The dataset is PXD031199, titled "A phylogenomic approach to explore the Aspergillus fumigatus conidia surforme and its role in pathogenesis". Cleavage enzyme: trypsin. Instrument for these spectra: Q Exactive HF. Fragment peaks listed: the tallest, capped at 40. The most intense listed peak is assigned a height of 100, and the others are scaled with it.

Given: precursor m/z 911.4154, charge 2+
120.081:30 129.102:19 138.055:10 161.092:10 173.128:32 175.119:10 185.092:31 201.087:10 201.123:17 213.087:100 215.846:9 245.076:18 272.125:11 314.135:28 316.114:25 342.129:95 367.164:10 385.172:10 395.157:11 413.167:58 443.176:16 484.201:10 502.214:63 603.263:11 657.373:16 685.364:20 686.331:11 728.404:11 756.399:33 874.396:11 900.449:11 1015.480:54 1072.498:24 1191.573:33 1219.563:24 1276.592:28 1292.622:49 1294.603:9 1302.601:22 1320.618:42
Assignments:
y2	161.09
y5	502.21
y6	603.26
b6	685.36
b7	756.40
b9	900.45
b10	1015.48
b11	1072.50
b12	1219.56
b13	1320.62
y3-H2O	272.13
y5-H2O	484.20
b13-H2O	1302.60
a7	728.40
a12	1191.57
a13	1292.62
internal TPD	314.14
internal DEA	316.11
internal PDE	342.13
internal PDEA	413.17
internal TPDE	443.18
Imm-F	120.08
Interpretation: TARENLAGSDGFTPDEAA
Assignment confidence: 0.90
Modifications: none | Molecular formula: C75H116N22O31 | Calculated mass: 1820.8177 Da | Precursor error: -0.8 ppm | Share of listed intensity explained: 65% | Bonds covered: 8 of 17 | Precursor neutral mass: 1820.816 Da | Order taken from the database: T1-L6, G8-S9, P14-E16